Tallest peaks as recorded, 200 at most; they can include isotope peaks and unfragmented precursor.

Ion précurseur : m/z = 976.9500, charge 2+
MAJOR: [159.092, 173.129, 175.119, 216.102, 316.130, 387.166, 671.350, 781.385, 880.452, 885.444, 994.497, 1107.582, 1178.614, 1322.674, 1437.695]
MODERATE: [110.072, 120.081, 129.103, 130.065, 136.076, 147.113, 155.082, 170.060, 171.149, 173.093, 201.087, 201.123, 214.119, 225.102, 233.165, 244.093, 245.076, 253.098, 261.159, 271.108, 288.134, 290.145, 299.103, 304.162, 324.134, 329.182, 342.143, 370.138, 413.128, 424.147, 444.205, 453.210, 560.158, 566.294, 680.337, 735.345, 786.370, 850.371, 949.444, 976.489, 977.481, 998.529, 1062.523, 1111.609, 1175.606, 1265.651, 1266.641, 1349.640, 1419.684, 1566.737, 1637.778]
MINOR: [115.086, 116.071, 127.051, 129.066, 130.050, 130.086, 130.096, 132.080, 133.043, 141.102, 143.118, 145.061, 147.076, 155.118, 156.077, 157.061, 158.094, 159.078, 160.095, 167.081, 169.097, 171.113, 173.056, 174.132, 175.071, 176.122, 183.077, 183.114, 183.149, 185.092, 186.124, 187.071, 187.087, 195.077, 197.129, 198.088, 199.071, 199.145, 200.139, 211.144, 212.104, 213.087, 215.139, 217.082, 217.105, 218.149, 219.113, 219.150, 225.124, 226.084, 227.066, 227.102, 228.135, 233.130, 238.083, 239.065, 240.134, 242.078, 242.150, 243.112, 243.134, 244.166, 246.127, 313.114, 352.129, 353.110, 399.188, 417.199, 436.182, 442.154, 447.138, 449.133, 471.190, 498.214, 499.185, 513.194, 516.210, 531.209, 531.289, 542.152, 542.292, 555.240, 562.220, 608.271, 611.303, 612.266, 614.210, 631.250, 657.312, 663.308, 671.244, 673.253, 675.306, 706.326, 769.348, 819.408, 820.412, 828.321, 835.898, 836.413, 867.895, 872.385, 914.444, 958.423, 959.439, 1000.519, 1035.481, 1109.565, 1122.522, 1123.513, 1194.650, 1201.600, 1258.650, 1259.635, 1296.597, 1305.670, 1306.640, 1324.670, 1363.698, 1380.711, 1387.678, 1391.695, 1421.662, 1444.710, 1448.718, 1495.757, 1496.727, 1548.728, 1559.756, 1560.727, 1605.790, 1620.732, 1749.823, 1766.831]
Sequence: WEAEN(+0.98)GSALNVTNIYDR (99%)
Molecular formula: C84H125N23O31
Precursor mass error: -2.9 ppm
Matched intensity: 48%
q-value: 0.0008
Measured neutral mass: 1951.885 Da
Residues the ladder does not order: none
Peak labels: internal GS-H2O (127.051) | Imm-Y (136.076) | internal GS (145.061) | y1-NH3 (158.094) | internal SA (159.078) | Imm-W (159.092) | Imm-W M+1 (160.095) | internal N(+0.98)G (173.056) | internal EA-CO (173.093) | internal VT-CO (173.129) | internal VT-CO M+1 (174.132) | y1 (175.119) | y1 M+1 (176.122) | internal EA-H2O (183.077) | internal VT-H2O (183.114) | internal NV-CO (186.124) | internal LN-CO (200.139) | internal EA (201.087) | internal VT (201.123) | internal NV (214.119) | internal EN(+0.98)-CO (217.082) | internal EN(+0.98)-H2O (227.066) | internal LN (228.135) | internal EN(+0.98) (245.076) | a2 (288.134) | y2 (290.145) | b2 (316.130) | internal TNI (329.182) | b3 (387.166) | y3-NH3 (436.182) | y3 (453.210) | b4 (516.210) | y4 (566.294) | b5-NH3 (614.210) | y5-NH3 (663.308) | y5 (680.337) | y6 (781.385) | b8-H2O (828.321) | y7 (880.452) | y8 (994.497) | y9 (1107.582) | y10 (1178.614) | y11 (1265.651) | y12 (1322.674) | y13-H2O (1419.684) | y13 (1437.695) | y14-H2O (1548.728) | y14 (1566.737) | y15 (1637.778) | y16 (1766.831)

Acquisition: The study's record names Spodoptera frugiperda and Trichoplusia ni. Experimental condition: strain: Sf21; material: cells; extract: tryptic peptides, high pH reversed-phase prefractionated; method: MaxQuant Andromeda peak list, HCD FTMS. The protease used was trypsin. The peak lists were processed by MaxQuant, which moves fragments of known charge to their 1+ m/z.